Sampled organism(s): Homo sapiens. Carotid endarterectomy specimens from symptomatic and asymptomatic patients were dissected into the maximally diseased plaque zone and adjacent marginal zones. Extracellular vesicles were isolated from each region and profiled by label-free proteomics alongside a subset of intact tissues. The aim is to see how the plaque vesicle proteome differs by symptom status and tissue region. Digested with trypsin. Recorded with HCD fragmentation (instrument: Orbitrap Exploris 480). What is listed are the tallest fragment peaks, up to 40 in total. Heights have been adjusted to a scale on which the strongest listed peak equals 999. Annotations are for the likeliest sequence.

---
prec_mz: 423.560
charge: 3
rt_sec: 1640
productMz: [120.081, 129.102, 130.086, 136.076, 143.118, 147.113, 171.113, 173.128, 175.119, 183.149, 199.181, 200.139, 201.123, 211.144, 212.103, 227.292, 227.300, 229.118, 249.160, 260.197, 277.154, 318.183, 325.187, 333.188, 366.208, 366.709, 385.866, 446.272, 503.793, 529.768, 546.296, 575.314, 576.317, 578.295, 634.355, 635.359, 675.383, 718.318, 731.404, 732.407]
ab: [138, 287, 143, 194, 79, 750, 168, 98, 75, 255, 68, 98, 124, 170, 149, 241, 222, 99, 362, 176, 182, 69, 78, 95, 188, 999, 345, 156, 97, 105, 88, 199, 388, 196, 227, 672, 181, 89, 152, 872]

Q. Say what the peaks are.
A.
147.113,y1
385.866,y10+++
129.102,y1-H2O
183.149,a2
578.295,y10++
211.144,b2
130.086,y1-NH3
529.768,y9++
718.318,y6
546.296,y10-CH4SO++
325.187,b3

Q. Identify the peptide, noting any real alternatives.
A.
1) LPNLLGHETM[Oxidation]K (99%)